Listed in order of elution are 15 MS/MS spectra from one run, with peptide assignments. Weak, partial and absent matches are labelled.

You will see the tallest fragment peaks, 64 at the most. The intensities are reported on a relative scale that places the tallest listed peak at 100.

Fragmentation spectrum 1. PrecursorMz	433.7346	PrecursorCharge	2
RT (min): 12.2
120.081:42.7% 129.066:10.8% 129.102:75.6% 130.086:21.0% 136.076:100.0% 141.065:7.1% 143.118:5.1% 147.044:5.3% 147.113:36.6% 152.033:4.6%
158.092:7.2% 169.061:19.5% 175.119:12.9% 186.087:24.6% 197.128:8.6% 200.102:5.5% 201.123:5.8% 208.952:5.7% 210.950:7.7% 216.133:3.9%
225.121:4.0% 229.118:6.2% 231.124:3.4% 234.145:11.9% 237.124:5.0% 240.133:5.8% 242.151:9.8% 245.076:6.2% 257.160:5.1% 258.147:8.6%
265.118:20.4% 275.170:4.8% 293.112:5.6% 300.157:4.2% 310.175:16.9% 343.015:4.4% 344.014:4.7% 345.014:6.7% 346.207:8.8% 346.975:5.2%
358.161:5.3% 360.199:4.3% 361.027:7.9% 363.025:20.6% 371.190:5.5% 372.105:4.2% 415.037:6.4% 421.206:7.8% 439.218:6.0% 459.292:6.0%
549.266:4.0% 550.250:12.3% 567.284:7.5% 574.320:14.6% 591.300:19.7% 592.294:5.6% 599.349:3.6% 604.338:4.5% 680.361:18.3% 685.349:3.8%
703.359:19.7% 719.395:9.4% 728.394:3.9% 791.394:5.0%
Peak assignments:
m/z 147.113: y1 +K
m/z 234.145: y2 +S
m/z 591.300: y5 +DEL
m/z 719.395: y6 +K
m/z 360.199: y6(2+)
m/z 129.102: y1-18
m/z 130.086: y1-17
m/z 216.133: y2-18
m/z 120.081: immonium F
Peptide: FKDELSK
Assignment confidence: 45%

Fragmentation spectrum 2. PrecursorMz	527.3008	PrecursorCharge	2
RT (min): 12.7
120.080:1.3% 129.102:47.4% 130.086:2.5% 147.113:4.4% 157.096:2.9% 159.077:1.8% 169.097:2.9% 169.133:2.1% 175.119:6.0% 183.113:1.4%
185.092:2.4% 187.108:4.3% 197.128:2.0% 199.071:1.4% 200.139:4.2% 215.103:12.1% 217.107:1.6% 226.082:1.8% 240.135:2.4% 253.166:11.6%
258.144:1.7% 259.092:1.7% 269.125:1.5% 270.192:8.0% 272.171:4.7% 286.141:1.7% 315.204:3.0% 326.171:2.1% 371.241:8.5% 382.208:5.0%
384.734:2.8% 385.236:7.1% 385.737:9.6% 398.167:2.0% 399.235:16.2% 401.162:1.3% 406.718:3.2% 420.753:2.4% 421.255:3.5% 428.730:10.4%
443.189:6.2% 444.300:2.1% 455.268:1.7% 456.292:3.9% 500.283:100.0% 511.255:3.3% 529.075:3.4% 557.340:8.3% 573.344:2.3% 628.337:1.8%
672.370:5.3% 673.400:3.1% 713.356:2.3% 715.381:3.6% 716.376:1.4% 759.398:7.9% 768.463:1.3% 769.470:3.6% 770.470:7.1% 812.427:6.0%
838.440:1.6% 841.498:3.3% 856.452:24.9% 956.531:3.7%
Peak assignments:
m/z 147.113: y1 +K
m/z 315.204: y3 +PA
m/z 768.463: y7
m/z 384.734: y7(2+)
m/z 215.103: b2 +VD
m/z 286.141: b3 +A
m/z 129.102: y1-18
m/z 130.086: y1-17
m/z 187.108: a2
m/z 258.144: a3
Peptide: VDAPVEKPAK
Assignment confidence: 30%
Further peaks fit a co-eluting peptide: AKPSDTPALR [z=2] - y1 175.119, b2 200.139, y4 456.292, y5 557.340, y6 672.370, y7 759.398, y8 856.452

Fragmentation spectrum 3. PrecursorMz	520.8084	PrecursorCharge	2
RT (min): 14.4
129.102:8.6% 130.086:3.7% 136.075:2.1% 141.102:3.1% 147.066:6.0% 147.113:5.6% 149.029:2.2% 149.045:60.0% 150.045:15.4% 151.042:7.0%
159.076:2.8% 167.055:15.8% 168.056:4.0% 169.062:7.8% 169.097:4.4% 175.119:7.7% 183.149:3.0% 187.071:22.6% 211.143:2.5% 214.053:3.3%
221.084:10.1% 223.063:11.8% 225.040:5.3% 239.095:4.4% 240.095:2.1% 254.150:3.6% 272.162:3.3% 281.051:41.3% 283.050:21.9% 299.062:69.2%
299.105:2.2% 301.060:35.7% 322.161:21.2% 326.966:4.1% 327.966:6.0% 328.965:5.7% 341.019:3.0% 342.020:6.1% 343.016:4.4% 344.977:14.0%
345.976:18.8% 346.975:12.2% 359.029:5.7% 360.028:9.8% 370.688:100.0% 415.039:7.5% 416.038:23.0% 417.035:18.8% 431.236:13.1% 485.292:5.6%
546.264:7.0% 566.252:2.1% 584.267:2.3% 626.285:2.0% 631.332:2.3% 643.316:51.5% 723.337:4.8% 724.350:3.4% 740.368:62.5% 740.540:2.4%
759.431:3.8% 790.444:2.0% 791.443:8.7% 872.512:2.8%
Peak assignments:
m/z 147.113: y1 +K
m/z 631.332: y6
m/z 759.431: y7 +K
m/z 872.512: y8 +L
m/z 485.292: y9(2+) +P
m/z 169.097: b2 +AP
m/z 129.102: y1-18
m/z 130.086: y1-17
m/z 254.150: b5-18(2+)
m/z 141.102: a2
Peptide: APLKDVNGVK
Assignment confidence: 60%
Further peaks fit a co-eluting peptide: EGIPPDQQR [z=2] - y1 175.119, b2 187.071, y3 431.236, y4 546.264, y5 643.316, y6 740.368

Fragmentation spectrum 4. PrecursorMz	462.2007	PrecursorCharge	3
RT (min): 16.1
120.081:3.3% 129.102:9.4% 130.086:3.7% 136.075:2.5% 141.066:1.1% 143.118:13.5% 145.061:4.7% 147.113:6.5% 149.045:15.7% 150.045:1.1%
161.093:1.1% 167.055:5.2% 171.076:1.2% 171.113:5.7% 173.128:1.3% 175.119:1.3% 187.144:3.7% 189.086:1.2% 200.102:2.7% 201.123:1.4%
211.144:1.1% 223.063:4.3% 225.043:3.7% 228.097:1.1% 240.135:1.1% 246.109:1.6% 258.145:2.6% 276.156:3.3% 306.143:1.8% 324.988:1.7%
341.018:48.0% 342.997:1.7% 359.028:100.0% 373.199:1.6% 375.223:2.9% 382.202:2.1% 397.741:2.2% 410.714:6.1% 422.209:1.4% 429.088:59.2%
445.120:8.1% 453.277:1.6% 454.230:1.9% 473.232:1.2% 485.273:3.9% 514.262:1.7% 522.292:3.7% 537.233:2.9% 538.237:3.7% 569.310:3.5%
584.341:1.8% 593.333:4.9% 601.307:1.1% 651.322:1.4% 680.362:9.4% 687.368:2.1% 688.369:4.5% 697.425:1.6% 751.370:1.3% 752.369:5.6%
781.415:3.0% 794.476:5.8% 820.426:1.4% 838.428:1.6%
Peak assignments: nothing assigned
Peptide: no reliable match

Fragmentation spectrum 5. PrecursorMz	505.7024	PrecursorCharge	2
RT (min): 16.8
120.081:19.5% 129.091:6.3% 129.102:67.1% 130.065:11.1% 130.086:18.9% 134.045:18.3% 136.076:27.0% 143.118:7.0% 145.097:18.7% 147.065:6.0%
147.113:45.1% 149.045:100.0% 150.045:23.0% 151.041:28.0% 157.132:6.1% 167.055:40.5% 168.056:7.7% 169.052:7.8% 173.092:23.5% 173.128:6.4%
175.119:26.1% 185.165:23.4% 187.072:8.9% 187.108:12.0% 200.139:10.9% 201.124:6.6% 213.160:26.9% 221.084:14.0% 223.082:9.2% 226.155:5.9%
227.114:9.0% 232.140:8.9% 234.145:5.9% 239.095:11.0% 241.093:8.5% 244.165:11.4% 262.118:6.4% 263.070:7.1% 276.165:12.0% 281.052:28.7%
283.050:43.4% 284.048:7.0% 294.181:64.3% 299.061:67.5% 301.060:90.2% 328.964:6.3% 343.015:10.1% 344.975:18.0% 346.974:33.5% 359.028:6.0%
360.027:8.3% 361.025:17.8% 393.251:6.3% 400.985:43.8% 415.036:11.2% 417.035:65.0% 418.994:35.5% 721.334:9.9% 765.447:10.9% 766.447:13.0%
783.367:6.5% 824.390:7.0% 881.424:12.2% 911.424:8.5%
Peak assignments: nothing assigned
Peptide: no reliable match

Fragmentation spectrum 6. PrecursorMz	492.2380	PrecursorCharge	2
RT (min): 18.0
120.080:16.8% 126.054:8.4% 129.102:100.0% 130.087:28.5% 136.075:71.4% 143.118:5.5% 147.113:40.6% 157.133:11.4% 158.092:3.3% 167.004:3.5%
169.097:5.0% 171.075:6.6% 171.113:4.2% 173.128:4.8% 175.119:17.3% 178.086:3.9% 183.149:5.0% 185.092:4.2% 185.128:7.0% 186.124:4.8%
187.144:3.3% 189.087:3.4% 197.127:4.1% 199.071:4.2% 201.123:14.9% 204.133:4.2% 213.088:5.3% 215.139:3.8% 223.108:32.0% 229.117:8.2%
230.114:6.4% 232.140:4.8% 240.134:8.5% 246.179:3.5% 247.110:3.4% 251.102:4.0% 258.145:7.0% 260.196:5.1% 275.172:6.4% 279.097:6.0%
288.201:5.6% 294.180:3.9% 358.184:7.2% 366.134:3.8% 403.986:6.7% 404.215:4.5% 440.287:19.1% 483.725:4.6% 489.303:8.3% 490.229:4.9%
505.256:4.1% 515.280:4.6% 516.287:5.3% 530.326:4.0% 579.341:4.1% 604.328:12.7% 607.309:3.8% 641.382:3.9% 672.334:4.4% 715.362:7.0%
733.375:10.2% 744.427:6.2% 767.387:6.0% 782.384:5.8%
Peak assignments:
m/z 147.113: y1 +K
m/z 275.172: y2 +Q
m/z 404.215: y3 +E
m/z 505.256: y4 +T
m/z 733.375: y6 +DI
m/z 251.102: b2 +SY
m/z 366.134: b3 +D
m/z 129.102: y1-18
m/z 130.087: y1-17
m/z 258.145: y2-17
m/z 715.362: y6-18
m/z 358.184: y6-18(2+)
m/z 223.108: a2
m/z 483.725: precursor-17(2+)
m/z 136.075: immonium Y
Peptide: SYDITEQK
Assignment confidence: 90%
Intensity explained: 52%

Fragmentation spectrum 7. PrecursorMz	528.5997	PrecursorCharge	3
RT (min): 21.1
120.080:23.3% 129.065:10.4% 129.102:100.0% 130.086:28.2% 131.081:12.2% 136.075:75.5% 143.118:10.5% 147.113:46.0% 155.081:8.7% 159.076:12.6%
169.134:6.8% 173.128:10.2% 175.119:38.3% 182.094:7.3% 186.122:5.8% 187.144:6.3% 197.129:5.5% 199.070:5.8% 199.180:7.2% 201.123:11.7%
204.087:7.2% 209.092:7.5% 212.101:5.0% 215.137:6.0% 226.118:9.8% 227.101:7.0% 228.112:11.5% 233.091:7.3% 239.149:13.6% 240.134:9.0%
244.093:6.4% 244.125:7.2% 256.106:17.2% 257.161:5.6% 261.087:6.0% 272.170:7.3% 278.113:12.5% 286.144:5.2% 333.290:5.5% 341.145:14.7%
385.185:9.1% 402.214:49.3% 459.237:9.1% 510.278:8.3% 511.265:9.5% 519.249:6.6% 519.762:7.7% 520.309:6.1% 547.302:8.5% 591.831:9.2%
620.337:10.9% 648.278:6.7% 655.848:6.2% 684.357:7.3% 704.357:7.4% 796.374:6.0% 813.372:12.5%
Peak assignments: nothing assigned
Peptide: unassigned

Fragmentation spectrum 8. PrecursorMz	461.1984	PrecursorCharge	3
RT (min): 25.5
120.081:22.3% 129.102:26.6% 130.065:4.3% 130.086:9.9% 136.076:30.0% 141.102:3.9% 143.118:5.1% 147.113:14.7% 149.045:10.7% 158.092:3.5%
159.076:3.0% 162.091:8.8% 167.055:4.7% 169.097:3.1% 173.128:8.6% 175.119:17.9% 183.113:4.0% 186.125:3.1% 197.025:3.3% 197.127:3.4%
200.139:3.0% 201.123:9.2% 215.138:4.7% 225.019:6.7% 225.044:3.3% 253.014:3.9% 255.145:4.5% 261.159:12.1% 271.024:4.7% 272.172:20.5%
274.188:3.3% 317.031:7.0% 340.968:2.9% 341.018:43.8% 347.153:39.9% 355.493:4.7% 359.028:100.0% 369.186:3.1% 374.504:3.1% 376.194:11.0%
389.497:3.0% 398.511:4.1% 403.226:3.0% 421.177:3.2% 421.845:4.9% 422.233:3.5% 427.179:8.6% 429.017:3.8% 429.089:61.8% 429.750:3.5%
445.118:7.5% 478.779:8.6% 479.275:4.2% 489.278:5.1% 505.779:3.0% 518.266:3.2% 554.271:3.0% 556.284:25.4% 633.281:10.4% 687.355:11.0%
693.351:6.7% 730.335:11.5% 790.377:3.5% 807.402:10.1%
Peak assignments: nothing assigned
Peptide: no peptide assigned

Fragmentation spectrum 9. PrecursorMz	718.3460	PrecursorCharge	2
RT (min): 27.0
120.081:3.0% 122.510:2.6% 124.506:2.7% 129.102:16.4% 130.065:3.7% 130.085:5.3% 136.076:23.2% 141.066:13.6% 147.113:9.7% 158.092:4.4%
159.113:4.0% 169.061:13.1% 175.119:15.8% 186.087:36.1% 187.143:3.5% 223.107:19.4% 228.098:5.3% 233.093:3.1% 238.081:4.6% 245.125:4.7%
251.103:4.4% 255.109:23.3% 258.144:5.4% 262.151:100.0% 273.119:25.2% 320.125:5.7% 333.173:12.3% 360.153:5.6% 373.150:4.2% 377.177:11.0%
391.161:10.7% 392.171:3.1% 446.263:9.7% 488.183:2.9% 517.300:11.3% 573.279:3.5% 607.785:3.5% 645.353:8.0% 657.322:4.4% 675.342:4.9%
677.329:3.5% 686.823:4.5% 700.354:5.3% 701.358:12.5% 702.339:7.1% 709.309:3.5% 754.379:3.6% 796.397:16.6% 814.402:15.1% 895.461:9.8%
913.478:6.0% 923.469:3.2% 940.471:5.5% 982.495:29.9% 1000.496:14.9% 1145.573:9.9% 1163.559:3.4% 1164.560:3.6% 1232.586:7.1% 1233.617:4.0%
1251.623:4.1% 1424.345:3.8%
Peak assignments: nothing assigned
Peptide: unassigned

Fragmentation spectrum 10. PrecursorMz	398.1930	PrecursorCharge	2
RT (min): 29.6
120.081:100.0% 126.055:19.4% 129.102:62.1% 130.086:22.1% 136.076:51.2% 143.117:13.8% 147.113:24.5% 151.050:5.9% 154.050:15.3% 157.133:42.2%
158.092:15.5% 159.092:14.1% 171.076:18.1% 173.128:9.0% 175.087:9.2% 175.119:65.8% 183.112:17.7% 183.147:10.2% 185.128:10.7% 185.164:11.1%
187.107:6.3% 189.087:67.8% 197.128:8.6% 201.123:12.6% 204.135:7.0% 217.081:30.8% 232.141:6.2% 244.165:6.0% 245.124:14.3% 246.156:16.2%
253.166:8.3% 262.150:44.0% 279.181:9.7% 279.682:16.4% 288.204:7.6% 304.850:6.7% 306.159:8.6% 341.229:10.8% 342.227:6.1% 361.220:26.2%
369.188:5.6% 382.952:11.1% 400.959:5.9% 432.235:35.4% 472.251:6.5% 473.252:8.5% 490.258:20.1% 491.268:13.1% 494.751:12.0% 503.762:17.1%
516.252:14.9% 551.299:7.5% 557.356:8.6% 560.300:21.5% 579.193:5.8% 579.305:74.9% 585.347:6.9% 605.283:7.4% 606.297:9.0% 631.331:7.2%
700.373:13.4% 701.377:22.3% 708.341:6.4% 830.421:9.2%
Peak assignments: nothing assigned
Peptide: no peptide assigned

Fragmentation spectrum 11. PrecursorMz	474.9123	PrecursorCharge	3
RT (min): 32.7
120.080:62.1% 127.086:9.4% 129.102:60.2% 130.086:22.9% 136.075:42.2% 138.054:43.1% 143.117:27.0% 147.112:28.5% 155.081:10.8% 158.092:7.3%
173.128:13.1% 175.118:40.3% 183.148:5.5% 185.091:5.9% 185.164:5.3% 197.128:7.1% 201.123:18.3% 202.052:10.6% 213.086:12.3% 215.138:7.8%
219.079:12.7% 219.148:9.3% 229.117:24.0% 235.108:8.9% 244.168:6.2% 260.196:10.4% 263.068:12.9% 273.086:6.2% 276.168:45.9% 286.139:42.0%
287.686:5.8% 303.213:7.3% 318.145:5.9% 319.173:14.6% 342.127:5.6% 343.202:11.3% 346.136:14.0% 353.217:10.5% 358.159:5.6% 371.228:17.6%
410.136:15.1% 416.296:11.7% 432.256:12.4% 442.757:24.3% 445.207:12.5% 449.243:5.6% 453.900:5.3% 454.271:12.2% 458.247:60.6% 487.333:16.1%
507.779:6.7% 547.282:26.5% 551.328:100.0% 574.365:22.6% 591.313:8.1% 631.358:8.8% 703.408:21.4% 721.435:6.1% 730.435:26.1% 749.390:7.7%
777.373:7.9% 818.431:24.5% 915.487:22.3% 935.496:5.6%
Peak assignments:
m/z 175.118: y1 +R
m/z 319.173: y3 +GS
m/z 432.256: y4 +I
m/z 547.282: y5 +D
m/z 276.168: b2 +KF
m/z 591.313: b5 +ESV
m/z 777.373: b7 +EG
m/z 158.092: y1-17
m/z 120.080: immonium F
Peptide: KFESVEGVDIGSR
Assignment confidence: 95%
Intensity explained: 19%

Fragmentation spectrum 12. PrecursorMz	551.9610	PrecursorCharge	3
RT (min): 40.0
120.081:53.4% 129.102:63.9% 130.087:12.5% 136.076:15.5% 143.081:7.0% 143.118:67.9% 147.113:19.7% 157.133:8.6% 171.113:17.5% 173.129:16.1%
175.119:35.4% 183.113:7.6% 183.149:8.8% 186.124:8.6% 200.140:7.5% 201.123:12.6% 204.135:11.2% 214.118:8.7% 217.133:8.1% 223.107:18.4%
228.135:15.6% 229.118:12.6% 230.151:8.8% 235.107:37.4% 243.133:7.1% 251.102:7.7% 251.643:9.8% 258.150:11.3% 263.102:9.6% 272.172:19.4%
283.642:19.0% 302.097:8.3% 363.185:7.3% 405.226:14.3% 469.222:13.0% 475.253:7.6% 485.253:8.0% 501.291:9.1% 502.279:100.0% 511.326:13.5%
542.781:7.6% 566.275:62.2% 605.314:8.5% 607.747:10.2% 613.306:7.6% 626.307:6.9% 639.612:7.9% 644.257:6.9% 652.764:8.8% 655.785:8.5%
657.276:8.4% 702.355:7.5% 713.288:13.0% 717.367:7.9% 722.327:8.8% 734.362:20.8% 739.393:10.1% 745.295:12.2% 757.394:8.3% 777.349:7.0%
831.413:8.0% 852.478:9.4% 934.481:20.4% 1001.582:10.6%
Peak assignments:
m/z 147.113: y1 +K
m/z 605.314: y5
m/z 734.362: y6 +E
m/z 171.113: b2 +AV
m/z 228.135: b3 +G
m/z 129.102: y1-18
m/z 130.087: y1-17
m/z 143.118: a2
m/z 200.140: a3
Peptide: AVGLLESHLEESELK
Assignment confidence: 80%

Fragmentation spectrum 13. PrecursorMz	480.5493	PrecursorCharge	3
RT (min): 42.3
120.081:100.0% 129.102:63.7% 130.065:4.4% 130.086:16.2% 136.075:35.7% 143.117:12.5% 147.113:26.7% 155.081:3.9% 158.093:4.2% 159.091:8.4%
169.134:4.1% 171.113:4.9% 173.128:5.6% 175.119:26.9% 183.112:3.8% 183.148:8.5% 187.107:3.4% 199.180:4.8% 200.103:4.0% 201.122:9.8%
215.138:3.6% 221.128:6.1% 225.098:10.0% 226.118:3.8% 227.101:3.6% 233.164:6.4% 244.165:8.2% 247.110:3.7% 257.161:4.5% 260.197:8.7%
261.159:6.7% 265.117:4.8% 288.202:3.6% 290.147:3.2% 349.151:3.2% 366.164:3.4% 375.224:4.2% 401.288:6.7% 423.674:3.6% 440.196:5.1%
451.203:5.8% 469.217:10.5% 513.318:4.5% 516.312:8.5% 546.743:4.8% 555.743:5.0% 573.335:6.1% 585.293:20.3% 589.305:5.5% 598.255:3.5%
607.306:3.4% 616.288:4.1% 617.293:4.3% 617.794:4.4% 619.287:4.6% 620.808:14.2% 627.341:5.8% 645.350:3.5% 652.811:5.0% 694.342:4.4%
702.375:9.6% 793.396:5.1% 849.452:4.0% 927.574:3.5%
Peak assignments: nothing assigned
Peptide: no confident match

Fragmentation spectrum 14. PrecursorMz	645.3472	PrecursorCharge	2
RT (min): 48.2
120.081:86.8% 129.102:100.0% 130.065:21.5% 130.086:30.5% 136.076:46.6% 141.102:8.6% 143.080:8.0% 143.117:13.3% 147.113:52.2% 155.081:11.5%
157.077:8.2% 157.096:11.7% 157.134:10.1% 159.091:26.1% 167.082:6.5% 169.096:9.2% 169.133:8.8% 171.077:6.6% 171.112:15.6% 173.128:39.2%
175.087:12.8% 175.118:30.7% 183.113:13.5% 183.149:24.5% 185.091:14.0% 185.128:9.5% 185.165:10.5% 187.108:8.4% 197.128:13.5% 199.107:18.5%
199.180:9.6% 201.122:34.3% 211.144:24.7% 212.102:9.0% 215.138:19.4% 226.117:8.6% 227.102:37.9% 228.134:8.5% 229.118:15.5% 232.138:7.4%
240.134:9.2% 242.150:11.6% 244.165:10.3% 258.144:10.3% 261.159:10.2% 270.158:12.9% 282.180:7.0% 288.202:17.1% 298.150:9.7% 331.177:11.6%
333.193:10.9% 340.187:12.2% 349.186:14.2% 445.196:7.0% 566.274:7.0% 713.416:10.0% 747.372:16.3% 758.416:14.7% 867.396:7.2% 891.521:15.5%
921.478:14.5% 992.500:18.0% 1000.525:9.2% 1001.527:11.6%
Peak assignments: nothing assigned
Peptide: no reliable match

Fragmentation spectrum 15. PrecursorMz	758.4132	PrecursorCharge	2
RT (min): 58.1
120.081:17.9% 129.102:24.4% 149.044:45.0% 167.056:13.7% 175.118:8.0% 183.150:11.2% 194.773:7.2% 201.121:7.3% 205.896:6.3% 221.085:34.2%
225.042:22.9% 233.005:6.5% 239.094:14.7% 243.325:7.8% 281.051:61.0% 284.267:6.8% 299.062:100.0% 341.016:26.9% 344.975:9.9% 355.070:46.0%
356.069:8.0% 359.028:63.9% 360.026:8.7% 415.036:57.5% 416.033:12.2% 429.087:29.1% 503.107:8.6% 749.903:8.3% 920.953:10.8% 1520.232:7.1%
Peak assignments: nothing assigned
Peptide: no confident match

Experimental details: Organism(s): Arabidopsis thaliana. Protease used: trypsin. Fragmentation: HCD; instrument: Orbitrap Exploris 480.